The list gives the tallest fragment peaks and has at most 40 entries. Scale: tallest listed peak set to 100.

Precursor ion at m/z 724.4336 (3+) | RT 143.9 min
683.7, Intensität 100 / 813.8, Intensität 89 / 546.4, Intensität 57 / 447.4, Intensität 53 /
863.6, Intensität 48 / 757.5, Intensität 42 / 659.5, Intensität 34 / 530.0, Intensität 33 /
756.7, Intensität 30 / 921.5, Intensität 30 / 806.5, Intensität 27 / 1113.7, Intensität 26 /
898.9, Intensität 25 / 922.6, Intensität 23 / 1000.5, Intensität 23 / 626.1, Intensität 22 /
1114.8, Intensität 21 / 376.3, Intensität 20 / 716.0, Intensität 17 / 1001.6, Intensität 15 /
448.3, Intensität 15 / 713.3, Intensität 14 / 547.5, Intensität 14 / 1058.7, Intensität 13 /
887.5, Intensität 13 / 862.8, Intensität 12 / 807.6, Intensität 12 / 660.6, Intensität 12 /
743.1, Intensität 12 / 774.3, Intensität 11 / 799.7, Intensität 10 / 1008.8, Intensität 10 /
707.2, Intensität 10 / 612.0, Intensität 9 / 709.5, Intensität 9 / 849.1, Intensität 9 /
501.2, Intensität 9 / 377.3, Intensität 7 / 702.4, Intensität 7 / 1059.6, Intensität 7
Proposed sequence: (+229.16)-STLNELLLHDFLVAK(+229.16) [0.99]
Mods: a TMT 6/10/11-plex tag on the N-terminus and a TMT 6/10/11-plex tag on K15
Molecular formula: C95[13C]8H169N21[15N]2O27
Calculated monoisotopic mass: 2170.2767 Da
Cleavages seen: 10 of 14
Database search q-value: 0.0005
From protein: Oligoendopeptidase F (PAPYR_8097, A0ABQ8UG04)
Residues: 419-433
Organism: Paratrimastix pyriformis
Order taken from the database: S1-E5
Assignments: 376.3 = y1; 447.4 = y2; 546.4 = y3; 659.5 = y4; 806.5 = y5; 921.5 = y6; 1058.7 = y7; 530.0 = y7^2+; 774.3 = b5; 887.5 = b6; 1000.5 = b7; 501.2 = b7^2+; 1113.7 = b8; 626.1 = b9^2+; 683.7 = b10^2+; 756.7 = b11^2+; 813.8 = b12^2+; 898.9 = b14^2+; 377.3 = y1 iso1; 448.3 = y2 iso1; 547.5 = y3 iso1; 660.6 = y4 iso1; 807.6 = y5 iso1; 1001.6 = b7 iso1; 1059.6 = y7 iso1; 1114.8 = b8 iso1

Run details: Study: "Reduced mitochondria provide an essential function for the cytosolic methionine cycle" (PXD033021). This one is from Paratrimastix pyriformis. The sample: material: cells; tmt channels: differential centrifugation subcellular fractions (LOPIT). Protein cleavage by trypsin. For these measurements the instrument was Orbitrap Fusion and fragmentation was done by CID. The fragment scans are low resolution (about ±0.5 m/z).